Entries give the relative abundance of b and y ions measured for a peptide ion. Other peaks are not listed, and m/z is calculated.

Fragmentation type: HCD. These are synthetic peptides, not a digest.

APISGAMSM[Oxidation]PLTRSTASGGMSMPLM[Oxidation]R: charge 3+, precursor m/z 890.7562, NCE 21
-----
1251.586/32 = y24++
1195.044/100 = y23++
1151.528/56 = y22++
1123.017/33 = y21++
1087.498/55 = y20++
1082.479/23 = y10+
1069.989/16 = b22++
1021.978/52 = y19++
978.462/18 = y18++
960.952/24 = b20++
938.426/17 = y8+
904.944/96 = y17++
895.432/14 = b19++
862.380/45 = b9+
838.411/14 = b17++
794.895/25 = b16++
759.376/16 = b15++
750.364/18 = y6+
665.336/14 = b13++
628.312/13 = b7+
532.291/33 = y4+
497.272/28 = b6+
426.235/12 = b5+
369.213/32 = b4+
282.181/31 = b3+
169.097/24 = b2+
-----

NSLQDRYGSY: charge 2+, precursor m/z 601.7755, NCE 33
-----
1088.501/9 = y9+
1021.470/7 = b9+
1001.469/46 = y8+
934.438/8 = b8+
888.385/100 = y7+
877.416/3 = b7+
760.326/53 = y6+
714.353/8 = b6+
645.299/21 = y5+
544.754/1 = y9++
511.239/1 = b9++
501.238/3 = y8++
489.198/2 = y4+
467.723/1 = b8++
444.696/2 = y7++
443.225/1 = b4+
326.135/3 = y3+
315.166/28 = b3+
269.113/21 = y2+
202.082/45 = b2+
182.081/39 = y1+
-----

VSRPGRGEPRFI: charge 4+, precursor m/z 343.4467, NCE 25
-----
718.388/1 = y6+
532.324/2 = y4+
514.785/5 = y9++
466.259/1 = y8++
435.271/1 = y3+
424.570/100 = y11+++
420.228/1 = b8++
413.895/1 = b11+++
395.560/2 = y10+++
364.872/1 = b10+++
343.526/1 = y9+++
279.170/1 = y2+
266.666/1 = y4++
187.108/1 = b2+
172.108/1 = b3++
132.102/1 = y1+
-----

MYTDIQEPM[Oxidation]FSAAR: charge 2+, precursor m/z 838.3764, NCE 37
-----
1381.642/7 = y12+
1280.594/12 = y11+
1165.567/14 = y10+
1052.483/37 = y9+
924.424/28 = y8+
795.382/96 = y7+
551.294/30 = y5+
511.186/38 = b4+
404.225/21 = y4+
398.195/19 = y7++
396.159/22 = b3+
317.193/17 = y3+
295.111/100 = b2+
246.156/11 = y2+
175.119/40 = y1+
-----

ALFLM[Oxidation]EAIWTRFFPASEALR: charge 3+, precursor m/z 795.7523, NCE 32
-----
1642.845/2 = b13+
1101.064/37 = y18++
1037.542/6 = y9+
1027.530/52 = y17++
970.988/94 = y16++
905.480/3 = b8+
897.470/100 = y15++
890.473/10 = y8+
832.949/68 = y14++
797.430/46 = y13++
792.396/7 = b7+
743.405/71 = y7+
740.888/66 = y12++
721.359/5 = b6+
674.858/2 = b11++
647.849/22 = y11++
646.352/9 = y6+
597.325/9 = y10++
592.316/4 = b5+
575.315/8 = y5+
488.283/2 = y4+
445.281/6 = b4+
372.206/15 = y7++
359.240/13 = y3+
332.197/56 = b3+
185.128/62 = b2+
175.119/16 = y1+
-----

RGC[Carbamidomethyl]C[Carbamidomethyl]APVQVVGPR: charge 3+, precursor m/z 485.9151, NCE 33
-----
1028.476/2 = b9+
929.408/26 = b8+
851.510/36 = y8+
801.349/31 = b7+
754.457/13 = y7+
655.389/73 = y6+
650.318/2 = y12++
605.228/100 = b5+
534.191/34 = b4+
527.330/59 = y5+
465.208/4 = b8++
428.262/66 = y4+
426.259/8 = y8++
401.178/3 = b7++
374.160/3 = b3+
351.644/17 = b6++
329.193/38 = y3+
303.118/29 = b5++
272.172/6 = y2+
267.599/6 = b4++
175.119/14 = y1+
-----

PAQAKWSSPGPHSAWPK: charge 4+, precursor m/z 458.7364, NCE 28
-----
976.500/12 = y9+
768.391/8 = y14++
732.873/8 = y13++
725.373/15 = y6+
701.847/18 = b14++
668.825/28 = y12++
588.314/44 = y5+
578.962/99 = y16+++
575.786/50 = y11++
562.611/8 = b16+++
555.283/36 = y15+++
532.270/31 = y10++
530.260/13 = b15+++
505.756/9 = b10++
496.288/13 = b5+
488.754/100 = y9++
477.246/5 = b9++
468.234/8 = b14+++
446.219/16 = y12+++
444.555/7 = b13+++
440.227/14 = y8++
428.719/9 = b8++
415.544/15 = b12+++
411.716/9 = y7++
368.193/24 = b4+
341.687/17 = b6++
326.171/9 = y9+++
297.156/36 = b3+
244.166/57 = y2+
169.097/36 = b2+
147.113/31 = y1+
-----

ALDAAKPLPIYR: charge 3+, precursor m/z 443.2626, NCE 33
-----
1028.625/1 = y9+
957.588/2 = y8+
886.551/4 = y7+
780.461/1 = b8+
758.456/100 = y6+
667.377/1 = b7+
661.403/4 = y5+
628.872/1 = y11++
572.330/10 = y10++
570.325/1 = b6+
548.319/28 = y4+
514.816/2 = y9++
479.298/1 = y8++
451.266/5 = y3+
443.779/6 = y7++
442.230/1 = b5+
439.261/1 = b9++
379.732/2 = y6++
371.193/1 = b4+
338.182/5 = y2+
331.205/1 = y5++
300.155/6 = b3+
274.663/5 = y4++
185.128/10 = b2+
175.119/6 = y1+
-----